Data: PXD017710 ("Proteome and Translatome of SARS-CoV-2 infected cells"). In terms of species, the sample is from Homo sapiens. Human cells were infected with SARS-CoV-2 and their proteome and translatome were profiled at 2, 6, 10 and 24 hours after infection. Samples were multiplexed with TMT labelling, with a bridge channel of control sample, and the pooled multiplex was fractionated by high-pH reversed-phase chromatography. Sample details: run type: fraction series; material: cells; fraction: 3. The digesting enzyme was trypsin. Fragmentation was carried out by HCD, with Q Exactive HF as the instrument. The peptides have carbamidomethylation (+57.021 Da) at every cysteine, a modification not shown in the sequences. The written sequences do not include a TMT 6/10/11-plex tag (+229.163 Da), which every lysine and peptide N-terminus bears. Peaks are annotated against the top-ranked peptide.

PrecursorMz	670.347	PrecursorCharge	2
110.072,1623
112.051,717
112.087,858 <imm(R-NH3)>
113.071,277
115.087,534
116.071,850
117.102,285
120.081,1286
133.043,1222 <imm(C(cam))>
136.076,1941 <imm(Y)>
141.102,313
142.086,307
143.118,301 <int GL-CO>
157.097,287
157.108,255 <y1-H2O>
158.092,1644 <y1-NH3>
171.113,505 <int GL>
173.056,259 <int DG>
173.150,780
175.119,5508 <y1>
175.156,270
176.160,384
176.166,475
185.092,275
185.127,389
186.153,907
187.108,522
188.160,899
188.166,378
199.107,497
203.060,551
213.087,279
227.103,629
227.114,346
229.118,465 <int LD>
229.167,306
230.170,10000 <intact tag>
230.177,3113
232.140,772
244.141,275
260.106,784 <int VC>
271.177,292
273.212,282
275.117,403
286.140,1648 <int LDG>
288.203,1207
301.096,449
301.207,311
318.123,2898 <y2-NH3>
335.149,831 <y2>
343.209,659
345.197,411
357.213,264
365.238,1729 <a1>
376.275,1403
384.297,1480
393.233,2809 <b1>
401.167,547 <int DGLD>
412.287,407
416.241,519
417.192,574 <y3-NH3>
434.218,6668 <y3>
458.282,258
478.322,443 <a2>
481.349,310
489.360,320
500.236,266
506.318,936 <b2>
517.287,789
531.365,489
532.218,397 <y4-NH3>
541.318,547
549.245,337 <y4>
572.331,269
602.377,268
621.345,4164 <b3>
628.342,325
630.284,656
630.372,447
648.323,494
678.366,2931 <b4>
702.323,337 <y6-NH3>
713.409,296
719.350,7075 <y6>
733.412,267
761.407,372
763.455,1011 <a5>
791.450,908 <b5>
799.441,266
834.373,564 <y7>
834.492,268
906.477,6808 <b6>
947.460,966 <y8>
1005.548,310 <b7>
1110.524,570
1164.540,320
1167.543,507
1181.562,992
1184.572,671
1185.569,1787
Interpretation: YLDGLDVCR - 0.99
PTMs: only the fixed ones
Elemental formula: C55[13C]4H95N14[15N]O18S
Explained intensity: 64%
Backbone bonds with an ion: 8 of 8
Protein's organism: Homo sapiens
Order taken from the database: none